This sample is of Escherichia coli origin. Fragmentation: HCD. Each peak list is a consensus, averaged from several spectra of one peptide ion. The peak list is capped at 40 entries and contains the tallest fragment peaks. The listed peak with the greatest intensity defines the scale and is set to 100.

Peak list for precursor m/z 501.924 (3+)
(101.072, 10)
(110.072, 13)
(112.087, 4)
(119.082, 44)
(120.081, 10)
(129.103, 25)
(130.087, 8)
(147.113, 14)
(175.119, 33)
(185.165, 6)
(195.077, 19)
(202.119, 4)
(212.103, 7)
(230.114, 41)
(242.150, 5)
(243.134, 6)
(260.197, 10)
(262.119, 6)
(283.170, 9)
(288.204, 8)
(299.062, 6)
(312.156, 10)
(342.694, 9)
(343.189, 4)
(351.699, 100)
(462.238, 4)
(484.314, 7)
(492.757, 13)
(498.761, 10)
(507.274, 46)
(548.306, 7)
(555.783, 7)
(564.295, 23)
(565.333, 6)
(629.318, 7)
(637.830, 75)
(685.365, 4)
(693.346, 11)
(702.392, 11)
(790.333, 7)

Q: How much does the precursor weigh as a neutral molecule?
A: M = (m/z − 1.00728) × 3 = 1502.750 Da.

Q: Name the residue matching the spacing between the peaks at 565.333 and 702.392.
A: They sit 137.059 apart, and that matches histidine (H) (residue mass 137.059).

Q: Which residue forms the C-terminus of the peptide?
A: Arginine, written R.

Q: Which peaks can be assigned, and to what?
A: 175.119 is y1+ +R, 565.333 is y4+ +PHR, 283.170 is y4++, 702.392 is y5+ +H, 351.699 is y5++, 507.274 is y8++ +PVD, 564.295 is y9++ +N, 637.830 is y10++ +F, 230.114 is b2+ +TQ, 548.306 is y4-NH3+, 685.365 is y5-NH3+, 343.189 is y5-NH3++, 498.761 is y8-NH3++, 555.783 is y9-NH3++, 629.318 is y10-NH3++, 693.346 is y11-NH3++, 212.103 is b2-H2O+, 202.119 is a2+, 262.119 is FN internal, 312.156 is PVD internal, 101.072 is imm(Q), 110.072 is imm(H), 112.087 is imm(R-NH3), 120.081 is imm(F)

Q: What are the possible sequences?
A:
  TQFNPVDHPHRR, 0.99

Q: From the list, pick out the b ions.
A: b2.

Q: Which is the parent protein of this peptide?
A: Galactose-1-phosphate uridylyltransferase (galT, P09148), residues 2 to 13.